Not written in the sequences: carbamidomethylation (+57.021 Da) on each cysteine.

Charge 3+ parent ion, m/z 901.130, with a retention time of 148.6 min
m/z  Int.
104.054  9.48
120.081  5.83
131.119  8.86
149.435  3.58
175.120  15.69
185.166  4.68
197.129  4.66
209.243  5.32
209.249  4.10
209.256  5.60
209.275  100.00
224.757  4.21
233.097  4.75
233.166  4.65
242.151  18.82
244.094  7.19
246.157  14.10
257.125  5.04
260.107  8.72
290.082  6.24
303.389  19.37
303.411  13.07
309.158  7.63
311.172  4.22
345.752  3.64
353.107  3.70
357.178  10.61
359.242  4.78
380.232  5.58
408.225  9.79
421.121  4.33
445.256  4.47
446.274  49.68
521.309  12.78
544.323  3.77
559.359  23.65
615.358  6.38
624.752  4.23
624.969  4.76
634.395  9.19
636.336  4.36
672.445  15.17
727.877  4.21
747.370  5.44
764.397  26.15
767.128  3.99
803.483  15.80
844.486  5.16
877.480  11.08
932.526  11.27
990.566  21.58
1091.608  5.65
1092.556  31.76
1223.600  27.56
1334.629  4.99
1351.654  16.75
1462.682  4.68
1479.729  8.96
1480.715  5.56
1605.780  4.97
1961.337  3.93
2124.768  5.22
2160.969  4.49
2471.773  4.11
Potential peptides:
#1 IQDPPNVLLTMQQMCEMLISIAR 99%
Mods: only the fixed ones; Formula: C115H197N31O35S4; Monoisotopic mass: 2700.3471 Da; Bonds covered: 18 of 22; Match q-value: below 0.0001; Observed mass: 2700.368 Da; Residues whose order the peaks leave open: I1-Q2, P4-V7
Labelled peaks:
mz,ion
104.054,imm(M)
175.120,y1
233.097,internal TM
242.151,b2
244.094,internal QD
246.157,y2
257.125,internal QQ
260.107,internal MQ
290.082,internal CE
309.158,internal PPN
311.172,internal PNV
357.178,b3
359.242,y3
408.225,internal PPNV
421.121,internal MCE
446.274,y4
521.309,internal PPNVL
559.359,y5
634.395,internal PPNVLL
672.445,y6
747.370,b7-17
764.397,b7
803.483,y7
877.480,b8
932.526,y8
990.566,b9
1091.608,b10
1092.556,y9
1223.600,y10
1334.629,y11-17
1351.654,y11
1462.682,y12-17
1479.729,y12

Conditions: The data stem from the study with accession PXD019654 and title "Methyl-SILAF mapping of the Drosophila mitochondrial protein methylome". The sample was sourced from Drosophila melanogaster. Peptides were generated by digestion with trypsin. How were the ions fragmented? By HCD.